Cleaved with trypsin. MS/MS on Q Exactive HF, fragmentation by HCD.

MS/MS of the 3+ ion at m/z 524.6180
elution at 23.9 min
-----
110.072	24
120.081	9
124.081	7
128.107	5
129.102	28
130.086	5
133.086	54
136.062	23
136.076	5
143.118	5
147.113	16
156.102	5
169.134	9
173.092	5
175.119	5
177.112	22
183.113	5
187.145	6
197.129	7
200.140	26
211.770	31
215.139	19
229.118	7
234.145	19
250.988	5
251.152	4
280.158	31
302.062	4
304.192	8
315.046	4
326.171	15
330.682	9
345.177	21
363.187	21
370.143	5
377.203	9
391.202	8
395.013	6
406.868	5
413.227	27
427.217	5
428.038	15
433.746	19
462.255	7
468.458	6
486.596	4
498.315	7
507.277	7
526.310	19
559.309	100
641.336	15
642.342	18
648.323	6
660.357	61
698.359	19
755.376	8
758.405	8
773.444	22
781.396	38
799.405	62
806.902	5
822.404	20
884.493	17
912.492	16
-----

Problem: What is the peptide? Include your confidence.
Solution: RQQIDGTITPVESK
Confidence: high

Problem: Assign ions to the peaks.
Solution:
- 129.10: y1-H2O
- 130.09: y1-NH3
- 147.11: y1
- 169.13: internal-PV-CO
- 173.09: y3-H2O²⁺
- 187.15: internal-TI-CO
- 197.13: internal-PV
- 215.14: internal-TI
- 229.12: internal-ID
- 234.15: y2
- 280.16: y5²⁺
- 326.17: internal-PVE
- 330.68: y6²⁺
- 345.18: y3-H2O
- 363.19: y3
- 391.20: b7-H2O²⁺
- 413.23: b3
- 427.22: internal-TPVE
- 462.26: y4
- 498.32: a4
- 507.28: b9²⁺
- 526.31: b4
- 559.31: y5
- 641.34: b5
- 642.34: y6-H2O
- 660.36: y6
- 698.36: b6
- 773.44: y7
- 781.40: b7-H2O
- 799.41: b7
- 884.49: a8
- 912.49: b8

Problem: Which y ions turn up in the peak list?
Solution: y1, y2, y3, y4, y5, y6 and y7.

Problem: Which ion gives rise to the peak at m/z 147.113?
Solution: m/z 147.113 is identified as y1, representing the last residue (K), charge 1+.

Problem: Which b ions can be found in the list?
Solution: b3, b4, b5, b6, b7, b8 and b9.